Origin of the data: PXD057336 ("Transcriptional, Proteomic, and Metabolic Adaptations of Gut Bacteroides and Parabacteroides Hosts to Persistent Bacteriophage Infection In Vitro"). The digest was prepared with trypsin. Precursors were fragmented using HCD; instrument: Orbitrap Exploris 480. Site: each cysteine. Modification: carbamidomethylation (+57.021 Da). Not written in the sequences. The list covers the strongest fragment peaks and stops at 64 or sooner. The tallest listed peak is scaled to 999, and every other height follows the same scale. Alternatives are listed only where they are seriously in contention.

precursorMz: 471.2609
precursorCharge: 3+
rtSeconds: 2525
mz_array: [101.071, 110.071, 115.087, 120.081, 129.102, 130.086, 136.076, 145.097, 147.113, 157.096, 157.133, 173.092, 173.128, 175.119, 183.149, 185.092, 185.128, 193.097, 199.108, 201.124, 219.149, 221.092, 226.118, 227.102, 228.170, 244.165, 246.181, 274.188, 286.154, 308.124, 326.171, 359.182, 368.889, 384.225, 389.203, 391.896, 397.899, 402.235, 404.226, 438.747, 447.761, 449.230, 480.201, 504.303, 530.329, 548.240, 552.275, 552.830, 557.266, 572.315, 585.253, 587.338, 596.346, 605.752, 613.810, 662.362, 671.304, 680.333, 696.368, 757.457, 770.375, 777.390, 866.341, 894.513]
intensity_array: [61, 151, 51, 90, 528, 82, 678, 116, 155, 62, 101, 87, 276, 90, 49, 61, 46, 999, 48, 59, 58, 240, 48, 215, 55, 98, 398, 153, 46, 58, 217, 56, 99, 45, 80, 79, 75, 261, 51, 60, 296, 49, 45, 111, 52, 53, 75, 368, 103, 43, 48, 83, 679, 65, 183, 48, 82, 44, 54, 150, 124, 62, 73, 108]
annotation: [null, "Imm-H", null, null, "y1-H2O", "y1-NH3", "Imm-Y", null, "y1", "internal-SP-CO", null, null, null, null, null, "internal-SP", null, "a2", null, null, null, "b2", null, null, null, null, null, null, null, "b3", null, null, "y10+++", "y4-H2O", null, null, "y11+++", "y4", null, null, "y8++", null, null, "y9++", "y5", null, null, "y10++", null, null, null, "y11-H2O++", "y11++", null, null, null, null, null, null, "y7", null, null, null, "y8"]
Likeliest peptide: GYSPLHNLKPGTK (99%)
Modified residues: none; Cleavages seen: 8 of 12; Order taken from the database: G1-Y2, N7-L8, P10-T12